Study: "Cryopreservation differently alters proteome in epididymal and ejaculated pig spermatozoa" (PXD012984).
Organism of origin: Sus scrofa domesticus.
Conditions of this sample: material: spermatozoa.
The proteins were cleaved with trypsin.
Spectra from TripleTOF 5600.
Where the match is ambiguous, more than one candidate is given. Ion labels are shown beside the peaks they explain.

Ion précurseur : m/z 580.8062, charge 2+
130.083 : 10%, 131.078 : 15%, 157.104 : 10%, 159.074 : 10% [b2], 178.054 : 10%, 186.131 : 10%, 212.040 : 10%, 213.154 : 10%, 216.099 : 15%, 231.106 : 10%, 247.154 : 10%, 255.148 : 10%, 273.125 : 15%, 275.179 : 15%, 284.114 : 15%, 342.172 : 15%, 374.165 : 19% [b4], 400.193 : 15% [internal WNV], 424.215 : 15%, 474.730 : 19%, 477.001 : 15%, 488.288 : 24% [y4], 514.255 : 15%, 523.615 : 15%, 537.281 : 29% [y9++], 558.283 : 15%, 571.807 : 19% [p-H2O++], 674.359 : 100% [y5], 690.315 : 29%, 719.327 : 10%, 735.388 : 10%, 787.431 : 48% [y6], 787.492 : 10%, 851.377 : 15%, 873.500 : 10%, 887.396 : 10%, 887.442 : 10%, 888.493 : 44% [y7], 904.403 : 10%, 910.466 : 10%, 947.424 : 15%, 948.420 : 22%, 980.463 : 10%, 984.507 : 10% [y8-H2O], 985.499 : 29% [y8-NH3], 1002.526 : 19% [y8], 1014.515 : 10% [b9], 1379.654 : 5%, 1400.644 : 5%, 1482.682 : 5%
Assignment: SANTLWNVQK
Estimated confidence: secure
Molecular formula: C51H81N15O16
Monoisotopic mass: 1159.5986 Da
Share of listed intensity explained: 46%
Backbone bonds with an ion: 7 of 9
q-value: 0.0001
Source protein: L-lactate dehydrogenase C chain (LDHC, Q9TSX5)
Location: 319-328
Protein's organism: Sus scrofa
Stretches of unproven order: N7-Q9